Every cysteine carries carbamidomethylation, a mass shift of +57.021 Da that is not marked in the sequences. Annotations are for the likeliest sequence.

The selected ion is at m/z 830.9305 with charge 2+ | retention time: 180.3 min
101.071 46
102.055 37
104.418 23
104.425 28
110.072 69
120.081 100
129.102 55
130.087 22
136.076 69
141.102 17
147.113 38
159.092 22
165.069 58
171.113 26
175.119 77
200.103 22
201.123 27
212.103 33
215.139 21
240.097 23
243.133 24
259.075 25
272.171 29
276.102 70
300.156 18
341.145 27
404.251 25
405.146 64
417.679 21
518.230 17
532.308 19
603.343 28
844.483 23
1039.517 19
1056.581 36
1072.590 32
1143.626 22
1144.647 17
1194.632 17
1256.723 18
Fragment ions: 276.102 = b2, 405.146 = b3, 129.102 = y1-H2O, 101.071 = imm Q, 147.113 = y1, 102.055 = imm E, 212.103 = b2-CH4SO, 1072.590 = y10, 603.343 = y6, 341.145 = b3-CH4SO, 259.075 = b2-NH3, 404.251 = y4, 844.483 = y8, 1143.626 = y11, 130.087 = y1-NH3, 532.308 = y5, 300.156 = internal IAD, 1256.723 = y12, 518.230 = b4
Peptide: M(ox)QEIADILQAQGSLK - 99%
Formula: C70H121N19O25S
Backbone bonds with an ion: 9 of 14
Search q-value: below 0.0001
Source protein: NMT1/THI5-like protein (L490_2849, A0ABR4RBE6)
Protein positions: 295-309
Species: Bordetella bronchiseptica
Measured neutral mass: 1659.846 Da
Order not fixed by the main ion series: M1-Q2, D6-I7, L8-Q9, G12-L14

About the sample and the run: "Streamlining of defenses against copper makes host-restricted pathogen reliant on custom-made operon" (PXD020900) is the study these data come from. Material from Bordetella bronchiseptica was analysed. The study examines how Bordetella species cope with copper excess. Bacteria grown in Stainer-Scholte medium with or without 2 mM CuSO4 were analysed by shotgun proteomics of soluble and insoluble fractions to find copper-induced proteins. Experimental condition: material: cells; medium: Stainer-Scholte medium. The proteins had been digested by trypsin. MS used: Q Exactive.